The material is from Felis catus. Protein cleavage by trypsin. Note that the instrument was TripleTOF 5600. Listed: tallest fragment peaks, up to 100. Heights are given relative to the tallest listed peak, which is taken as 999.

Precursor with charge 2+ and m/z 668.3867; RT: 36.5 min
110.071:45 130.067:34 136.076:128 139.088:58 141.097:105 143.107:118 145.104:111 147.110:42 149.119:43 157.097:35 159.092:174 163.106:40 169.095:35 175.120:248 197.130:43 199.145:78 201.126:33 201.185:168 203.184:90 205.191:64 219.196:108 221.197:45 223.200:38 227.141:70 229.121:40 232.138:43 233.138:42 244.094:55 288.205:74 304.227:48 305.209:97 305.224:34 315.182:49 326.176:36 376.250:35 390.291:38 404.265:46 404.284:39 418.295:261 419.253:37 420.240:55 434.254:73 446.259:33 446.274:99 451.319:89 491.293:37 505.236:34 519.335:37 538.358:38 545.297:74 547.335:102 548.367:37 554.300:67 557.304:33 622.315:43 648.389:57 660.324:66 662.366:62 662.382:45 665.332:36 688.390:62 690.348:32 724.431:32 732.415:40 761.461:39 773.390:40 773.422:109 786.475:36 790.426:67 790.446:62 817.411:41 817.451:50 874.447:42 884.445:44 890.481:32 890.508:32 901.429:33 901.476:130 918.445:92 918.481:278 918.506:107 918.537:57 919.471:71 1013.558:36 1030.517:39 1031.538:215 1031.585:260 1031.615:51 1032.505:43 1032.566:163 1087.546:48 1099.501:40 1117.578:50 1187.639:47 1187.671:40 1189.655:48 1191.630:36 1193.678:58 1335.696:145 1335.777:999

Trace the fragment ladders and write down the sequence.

The precursor appears at m/z 668.3867 with charge 2+; its neutral mass is 1334.759 Da.

From a start of water plus a proton (19.018), the y ions read from the C-terminal end:
y1 175.120: +156.102 = R
y? 446.274: +271.154 = unidentified residues
y? 688.390: +242.116 = a mass that would fit E + L/I, or N + Q
y? 817.451: +129.061 = E
y? 918.481: +101.030 = T
Step from the final y ion to the whole peptide (MH+): 417.29 = L/I with the terminal +304.21

From the N-terminus, the b series, with one proton (1.007) as its origin:
b1 418.295: +417.288 = L/I with the terminal +304.21
b2 519.335: +101.040 = T
b3 648.389: +129.054 = E
b4 761.461: +113.072 = L/I
b5 890.508: +129.047 = E

That gives [iTRAQ8plex]-LTELE[gap 271.154]R; these steps do not settle the rest. Mass does not tell L from I, so L stands for either.

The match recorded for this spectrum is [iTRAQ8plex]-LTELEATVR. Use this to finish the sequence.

271.154 = ATV (calculated 271.153)
Total: 1334.771 Da calculated, 1334.759 Da from the precursor.

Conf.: 99%
Matched peaks:
  175.120 y1
  446.274 y4
  688.390 y6
  817.451 y7
  918.481 y8
  418.295 b1
  519.335 b2
  648.389 b3
  761.461 b4
  890.508 b5
  557.304 y5-18
  901.476 y8-17
  1335.777 precursor
  305.209 cleaved tag